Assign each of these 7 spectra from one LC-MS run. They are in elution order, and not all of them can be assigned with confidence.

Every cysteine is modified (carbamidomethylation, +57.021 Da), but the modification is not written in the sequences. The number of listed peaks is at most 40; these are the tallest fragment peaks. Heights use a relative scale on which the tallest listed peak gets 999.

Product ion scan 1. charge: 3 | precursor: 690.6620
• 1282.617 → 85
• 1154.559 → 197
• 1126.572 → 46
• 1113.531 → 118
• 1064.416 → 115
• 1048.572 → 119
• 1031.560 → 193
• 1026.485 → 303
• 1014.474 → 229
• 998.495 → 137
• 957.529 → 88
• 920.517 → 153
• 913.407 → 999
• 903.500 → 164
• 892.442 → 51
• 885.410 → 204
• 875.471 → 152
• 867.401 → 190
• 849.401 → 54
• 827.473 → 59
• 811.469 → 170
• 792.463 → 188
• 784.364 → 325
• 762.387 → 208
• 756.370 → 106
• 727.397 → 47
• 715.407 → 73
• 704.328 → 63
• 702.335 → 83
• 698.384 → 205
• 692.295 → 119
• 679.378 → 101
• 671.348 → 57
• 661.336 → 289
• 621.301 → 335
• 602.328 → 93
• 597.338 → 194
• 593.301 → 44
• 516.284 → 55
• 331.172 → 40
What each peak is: {"661.336": "y(5)+", "331.172": "y(5)++", "762.387": "y(6)+", "875.471": "y(7)+", "597.338": "y(5)-CH4SO+", "698.384": "y(6)-CH4SO+", "811.469": "y(7)-CH4SO+", "1064.416": "b(12)-H2O+"}
Candidate: GAGAGGM(+15.99)NFDTSLITPEM(+15.99)LR, probability 60%
Observed mass: 2068.964 Da

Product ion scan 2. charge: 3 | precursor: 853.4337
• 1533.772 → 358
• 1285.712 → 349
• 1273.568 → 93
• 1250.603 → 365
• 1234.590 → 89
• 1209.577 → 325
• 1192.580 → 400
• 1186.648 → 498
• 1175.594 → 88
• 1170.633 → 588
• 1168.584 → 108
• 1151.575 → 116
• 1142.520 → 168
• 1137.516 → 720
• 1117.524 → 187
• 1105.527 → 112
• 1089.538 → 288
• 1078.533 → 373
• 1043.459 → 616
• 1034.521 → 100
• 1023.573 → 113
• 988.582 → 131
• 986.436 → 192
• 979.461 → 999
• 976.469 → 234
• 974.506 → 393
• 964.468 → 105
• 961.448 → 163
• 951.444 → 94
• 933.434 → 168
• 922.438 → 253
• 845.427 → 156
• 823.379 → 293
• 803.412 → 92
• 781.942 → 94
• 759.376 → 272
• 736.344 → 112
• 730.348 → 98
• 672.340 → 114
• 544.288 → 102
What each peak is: {"736.344": "y(6)+", "823.379": "y(7)+", "986.436": "y(8)+", "1043.459": "y(9)+", "1142.520": "y(10)+", "1273.568": "y(11)+", "1023.573": "b(11)+", "1186.648": "b(12)+", "1285.712": "b(13)+", "1192.580": "b(23)++", "544.288": "y(5)-CH4SO+", "672.340": "y(6)-CH4SO+", "759.376": "y(7)-CH4SO+", "922.438": "y(8)-CH4SO+", "979.461": "y(9)-CH4SO+", "1078.533": "y(10)-CH4SO+", "1209.577": "y(11)-CH4SO+"}
Candidate: AVADALGKPLSYVMVGYSQTGQM(+15.99)R, probability 90%
Precursor mass error: +4.8 ppm | Bonds covered: 9 of 23 | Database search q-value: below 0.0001 | From protein: L-dopachrome isomerase (BN1205_083780, A0A0F7V470) | Observed mass: 2557.279 Da | Residues the ladder does not order: A1-S11, Q19-M23

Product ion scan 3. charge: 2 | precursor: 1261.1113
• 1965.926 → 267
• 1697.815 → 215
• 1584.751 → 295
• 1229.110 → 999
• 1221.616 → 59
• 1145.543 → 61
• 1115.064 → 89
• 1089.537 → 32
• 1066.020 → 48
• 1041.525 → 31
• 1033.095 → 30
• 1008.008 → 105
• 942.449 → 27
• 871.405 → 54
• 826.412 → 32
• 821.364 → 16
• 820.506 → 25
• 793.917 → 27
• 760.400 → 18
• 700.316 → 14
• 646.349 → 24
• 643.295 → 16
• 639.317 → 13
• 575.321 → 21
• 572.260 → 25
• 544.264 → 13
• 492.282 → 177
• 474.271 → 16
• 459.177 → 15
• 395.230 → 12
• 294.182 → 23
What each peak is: {"294.182": "y(2)+", "395.230": "y(3)+", "492.282": "y(4)+", "639.317": "y(5)+", "572.260": "b(5)+", "871.405": "b(8)+", "1041.525": "b(10)+", "1584.751": "b(14)+", "1697.815": "b(15)+", "474.271": "y(4)-H2O+", "575.321": "y(5)-CH4SO+", "760.400": "y(7)-CH4SO+", "544.264": "a(5)+", "1229.110": "prec-CH4SO++", "459.177": "internal DVDE"}
Candidate: IDVDELADVAEREEINAM(+15.99)PTFK, probability 90%
Precursor mass error: +1.1 ppm | Bonds covered: 9 of 21 | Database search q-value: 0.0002 | From protein: Thioredoxin (BN1205_013920, A0A0F7UN03) | Observed mass: 2520.208 Da | Residues the ladder does not order: I1-E5, L6-D8, V9-A10, E11-E14, N16-A17, F21-K22

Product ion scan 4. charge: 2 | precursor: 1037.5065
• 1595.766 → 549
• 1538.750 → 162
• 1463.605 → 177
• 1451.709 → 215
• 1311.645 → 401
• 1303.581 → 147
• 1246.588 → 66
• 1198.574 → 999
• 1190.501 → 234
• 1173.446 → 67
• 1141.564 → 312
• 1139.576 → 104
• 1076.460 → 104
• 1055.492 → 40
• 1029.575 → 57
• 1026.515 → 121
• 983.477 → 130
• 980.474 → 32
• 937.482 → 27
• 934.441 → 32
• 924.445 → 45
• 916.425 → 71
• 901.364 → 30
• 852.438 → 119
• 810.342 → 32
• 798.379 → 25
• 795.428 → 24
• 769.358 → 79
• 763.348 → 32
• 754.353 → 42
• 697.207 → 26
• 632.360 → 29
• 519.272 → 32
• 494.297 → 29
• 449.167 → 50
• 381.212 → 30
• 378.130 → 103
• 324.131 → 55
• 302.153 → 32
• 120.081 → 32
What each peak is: {"519.272": "y(4)+", "632.360": "y(5)+", "795.428": "y(6)+", "852.438": "y(7)+", "983.477": "y(8)+", "1141.564": "y(10)+", "1198.574": "y(11)+", "1311.645": "y(12)+", "302.153": "b(3)+", "763.348": "b(8)+", "1451.709": "y(14)-CH4SO+", "1538.750": "y(15)-CH4SO+", "1595.766": "y(16)-CH4SO+"}
Candidate: VAMIGSGM(+15.99)IGGTMGYLCALR, probability 85%; alternatively VAM(+15.99)IGSGMIGGTMGYLCALR, probability 5%
Localization is not certain.
Precursor mass error: +5.1 ppm | Bonds covered: 9 of 19 | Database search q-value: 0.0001 | From protein: L-lactate dehydrogenase (BN1205_023290, A0A0F7UY31) | Observed mass: 2072.998 Da | Residues the ladder does not order: V1-M3, I4-M8, G11-T12, C17-R20
Probably mixed in: DDFAYCLNCFCDLYAK, charge 2, m/z 1037.93; its peaks: b(3)+ 378.130, y(3)+ 381.212, b(4)+ 449.167, y(4)+ 494.297, y(6)+ 769.358, y(7)+ 916.425, y(8)+ 1076.460, y(9)+ 1190.501, y(10)+ 1303.581, y(11)+ 1463.605

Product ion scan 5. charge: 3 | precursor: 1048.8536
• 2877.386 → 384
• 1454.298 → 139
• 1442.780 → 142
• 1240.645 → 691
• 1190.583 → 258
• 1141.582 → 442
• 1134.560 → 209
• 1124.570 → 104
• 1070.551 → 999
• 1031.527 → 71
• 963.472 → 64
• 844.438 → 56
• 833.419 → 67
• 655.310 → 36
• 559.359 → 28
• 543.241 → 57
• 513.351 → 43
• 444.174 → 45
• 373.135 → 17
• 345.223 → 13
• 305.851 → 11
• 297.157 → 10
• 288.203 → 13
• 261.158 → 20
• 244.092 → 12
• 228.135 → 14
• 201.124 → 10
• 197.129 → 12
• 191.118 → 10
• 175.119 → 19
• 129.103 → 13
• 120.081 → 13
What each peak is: {"175.119": "y(1)+", "345.223": "y(3)+", "844.438": "y(8)+", "1070.551": "y(10)+", "1141.582": "y(11)+", "1240.645": "y(12)+", "244.092": "b(2)+", "373.135": "b(3)+", "444.174": "b(4)+", "543.241": "b(5)+", "1124.570": "y(11)-NH3+", "201.124": "internal SL", "228.135": "internal AVG"}
Candidate: NEEAVGQSELASLASSMTVVAPEGEALEVAR, probability 90%
Precursor mass error: +3.1 ppm | Bonds covered: 10 of 30 | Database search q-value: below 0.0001 | Observed mass: 3143.539 Da | Residues the ladder does not order: N1-E2, G6-V19, P22-E23, G24-E28, V29-A30

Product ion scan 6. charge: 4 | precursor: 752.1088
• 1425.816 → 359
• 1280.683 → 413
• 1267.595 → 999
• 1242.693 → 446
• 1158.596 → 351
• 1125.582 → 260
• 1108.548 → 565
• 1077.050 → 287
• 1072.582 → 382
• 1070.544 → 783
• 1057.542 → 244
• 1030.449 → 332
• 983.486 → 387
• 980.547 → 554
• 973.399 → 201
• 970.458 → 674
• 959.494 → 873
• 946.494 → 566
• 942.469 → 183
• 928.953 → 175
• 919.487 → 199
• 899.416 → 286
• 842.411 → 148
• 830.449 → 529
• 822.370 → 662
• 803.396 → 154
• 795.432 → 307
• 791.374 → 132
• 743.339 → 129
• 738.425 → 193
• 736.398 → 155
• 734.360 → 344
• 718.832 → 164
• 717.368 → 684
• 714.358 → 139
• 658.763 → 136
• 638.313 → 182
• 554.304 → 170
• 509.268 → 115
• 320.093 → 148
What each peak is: {"554.304": "y(4)+", "717.368": "y(5)+", "830.449": "y(6)+", "959.494": "y(7)+", "1072.582": "y(8)+", "1242.693": "y(10)+", "320.093": "b(3)+", "942.469": "y(7)-NH3+", "736.398": "y(12)-NH3++"}
Candidate: DM(+15.99)GMQIVTEETEHM(+15.99)VGLLELYEHLR, probability 50%; alternatively DM(+15.99)GM(+15.99)QIVTEETEHMVGLLELYEHLR, probability 25%; alternatively DMGM(+15.99)QIVTEETEHM(+15.99)VGLLELYEHLR, probability 10%
Localization is not certain.
From protein: Cytochrome c oxidase, putative (BN1205_039200, B6KPB2) | Observed mass: 3004.406 Da

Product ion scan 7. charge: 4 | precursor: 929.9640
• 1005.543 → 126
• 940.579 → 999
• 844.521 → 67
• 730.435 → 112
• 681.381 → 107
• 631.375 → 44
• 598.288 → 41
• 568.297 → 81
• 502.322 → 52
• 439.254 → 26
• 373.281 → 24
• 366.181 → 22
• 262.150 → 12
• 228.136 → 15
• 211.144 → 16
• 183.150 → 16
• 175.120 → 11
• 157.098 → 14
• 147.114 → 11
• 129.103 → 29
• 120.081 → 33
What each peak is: {"147.114": "y(1)+", "373.281": "y(3)+", "502.322": "y(4)+", "631.375": "y(5)+", "730.435": "y(6)+", "940.579": "y(8)+", "157.098": "b(2)+", "228.136": "b(3)+", "129.103": "a(2)+", "183.150": "internal PI-CO", "211.144": "internal PI", "568.297": "internal PIVEE", "681.381": "internal PIVEEL", "120.081": "imm F"}
Candidate: GVADLSNCHMVVM(+15.99)DEADKLLSAEFQPIVEELIK, probability 45%; alternatively GVADLSNCHM(+15.99)VVMDEADKLLSAEFQPIVEELIK, probability 45%
Localization is not certain.
From protein: RNA helicase (BN1205_097040, B6K8Y9) | Observed mass: 3715.827 Da

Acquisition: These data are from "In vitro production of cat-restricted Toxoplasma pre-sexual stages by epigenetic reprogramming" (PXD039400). The study covers Homo sapiens and Toxoplasma gondii RH. Sample conditions: strain: RH AP2XII-1 mAID / AP2XI-2 mAID; material: infected human foreskin fibroblast cells; genotype: AP2XII-1 and AP2XI-2 conditional double knockdown (auxin-inducible degron); treatment: indole-3-acetic acid (AP2 depletion); time: 48 h; medium: DMEM with 10% fetal bovine serum. Peptides were produced with trypsin as the protease. The peptides were measured on Q Exactive HF.